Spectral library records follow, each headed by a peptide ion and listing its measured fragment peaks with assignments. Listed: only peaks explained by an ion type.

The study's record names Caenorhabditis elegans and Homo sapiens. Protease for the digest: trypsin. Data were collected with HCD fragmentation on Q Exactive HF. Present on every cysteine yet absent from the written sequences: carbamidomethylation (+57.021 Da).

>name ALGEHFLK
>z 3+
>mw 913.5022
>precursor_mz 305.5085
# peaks
84.081|36 [K-NH3 immonium] 86.097|100 [L/I immonium] 102.055|6 [E immonium] 110.072|26 [H immonium] 120.081|58 [F immonium]
129.103|31 [y1-H2O] 130.087|29 [y1-NH3] 147.113|37 [y1] 157.134|47 [a2] 185.128|5 [b2]
260.197|6 [y2] 272.665|11 [y4²⁺] 324.130|25 [internal GEH] 365.699|11 [y6²⁺] 407.264|6 [y3]
471.201|14 [internal GEHF] 544.323|7 [y4]
$$$$
Confidence in the match: very high